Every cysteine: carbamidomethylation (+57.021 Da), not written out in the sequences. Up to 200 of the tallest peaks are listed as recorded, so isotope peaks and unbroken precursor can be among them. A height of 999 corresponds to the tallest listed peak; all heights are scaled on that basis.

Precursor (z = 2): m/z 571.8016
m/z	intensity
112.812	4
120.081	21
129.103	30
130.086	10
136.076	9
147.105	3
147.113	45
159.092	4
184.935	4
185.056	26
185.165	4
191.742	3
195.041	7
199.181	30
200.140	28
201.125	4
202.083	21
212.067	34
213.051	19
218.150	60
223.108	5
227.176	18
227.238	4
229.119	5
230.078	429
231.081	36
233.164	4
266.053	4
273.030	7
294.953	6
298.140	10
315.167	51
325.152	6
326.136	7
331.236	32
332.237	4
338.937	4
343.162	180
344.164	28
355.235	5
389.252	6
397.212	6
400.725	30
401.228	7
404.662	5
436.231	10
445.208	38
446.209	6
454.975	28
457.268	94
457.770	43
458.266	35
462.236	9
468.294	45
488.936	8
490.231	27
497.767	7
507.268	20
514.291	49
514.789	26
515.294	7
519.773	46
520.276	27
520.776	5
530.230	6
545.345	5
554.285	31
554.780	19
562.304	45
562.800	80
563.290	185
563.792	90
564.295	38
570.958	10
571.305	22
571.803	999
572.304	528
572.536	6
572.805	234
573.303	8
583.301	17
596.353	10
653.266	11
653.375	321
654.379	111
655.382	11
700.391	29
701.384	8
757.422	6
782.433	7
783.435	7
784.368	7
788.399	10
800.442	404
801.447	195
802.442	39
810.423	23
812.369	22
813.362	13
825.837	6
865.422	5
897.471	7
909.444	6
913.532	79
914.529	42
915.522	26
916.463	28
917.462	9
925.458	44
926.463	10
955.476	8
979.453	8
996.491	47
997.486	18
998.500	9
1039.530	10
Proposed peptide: DNLFGQHLAK, high
Elemental formula: C51H79N15O15 | Calculated monoisotopic mass: 1141.5880 Da | Error: +0.6 ppm | Matched intensity: 85% | Protein: Torsin-1A (TOR1A, O14656) | Neutral mass: 1141.589 Da | Order taken from the database: none
Peak annotations: 571.803: p++ | 572.304: p++ isotope | 230.078: b2+ | 800.442: y7+ | 653.375: y6+ | 572.805: p++ 2nd isotope | 801.447: y7+ isotope | 563.290: p-NH3++ | 343.162: b3+ | 654.379: y6+ isotope | 457.268: y8++ | 563.792: p-NH3++ isotope | 562.800: p-H2O++ | 913.532: y8+ | 218.150: y2+ | 315.167: a3+ | 514.291: y9++ | 996.491: b9+ | 468.294: y4+ | 147.113: y1+ | 925.458: b8+ | 457.770: y8++ isotope | 914.529: y8+ isotope | 564.295: p-NH3++ 2nd isotope | 231.081: b2+ isotope | 212.067: b2-H2O+ | 331.236: y3+ | 129.103: y1-H2O+ | 400.725: y7++ | 200.140: y2-H2O+ | 344.164: b3+ isotope | 490.231: b4+ | 514.789: y9++ isotope | 812.369: b7+ | 202.083: a2+ | 120.081: Imm-F | 213.051: b2-NH3+ | 997.486: b9+ isotope | 655.382: y6+ 2nd isotope | 926.463: b8+ isotope | 130.086: y1-NH3+ | 436.231: internal GQHL | 596.353: y5+ | 462.236: a4+ | 573.303: p++ 3rd isotope | 326.136: b3-NH3+ | 401.228: y7++ isotope | 515.294: y9++ 2nd isotope | 325.152: b3-H2O+ | 530.230: b5-NH3+ | 201.125: y2-NH3+ | 332.237: y3+ isotope

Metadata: Taxonomy: Homo sapiens. Fragmentation method: HCD.